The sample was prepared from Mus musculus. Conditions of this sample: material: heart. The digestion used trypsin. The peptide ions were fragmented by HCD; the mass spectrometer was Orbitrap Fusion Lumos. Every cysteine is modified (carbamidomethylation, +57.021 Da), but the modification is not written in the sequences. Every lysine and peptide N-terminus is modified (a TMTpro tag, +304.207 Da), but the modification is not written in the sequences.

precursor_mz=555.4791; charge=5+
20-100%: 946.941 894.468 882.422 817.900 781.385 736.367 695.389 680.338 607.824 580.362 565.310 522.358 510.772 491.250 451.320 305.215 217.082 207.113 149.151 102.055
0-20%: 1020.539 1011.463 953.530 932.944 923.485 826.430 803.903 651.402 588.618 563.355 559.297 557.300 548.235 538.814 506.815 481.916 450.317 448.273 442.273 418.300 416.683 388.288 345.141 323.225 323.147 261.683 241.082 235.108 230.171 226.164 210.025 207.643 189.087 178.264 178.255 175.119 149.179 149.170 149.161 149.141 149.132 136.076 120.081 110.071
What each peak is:
| m/z | ion |
|---|---|
| 451.320 | y1+ +K |
| 226.164 | y1++ |
| 522.358 | y2+ +A |
| 261.683 | y2++ |
| 651.402 | y3+ +E |
| 442.273 | b1+ +H |
| 557.300 | b2+ +D |
| 416.683 | b4++ +CD |
| 607.824 | b7++ +LLR |
| 736.367 | b9++ +EQ |
| 491.250 | b9+++ |
| 817.900 | b10++ +Y |
| 882.422 | b11++ +E |
| 588.618 | b11+++ |
| 946.941 | b12++ +E |
| 1011.463 | b13++ +E |
| 102.055 | imm. E |
| 110.071 | imm. H |
| 136.076 | imm. Y |
| 305.215 | cleaved tag |
Suggested sequence: HDCDLLREQYEEETEAK (almost certain)
Modified residues: only the fixed ones
Calculated mass: 2772.3522 Da
Error: +2.5 ppm
Cleavages seen: 12 of 16
Source protein: Myosin-7 (Myh7, Q91Z83)
Protein positions: 1338-1354
Taxon: Mus musculus
Stretches of unproven order: C3-D4, L5-R7, E8-Q9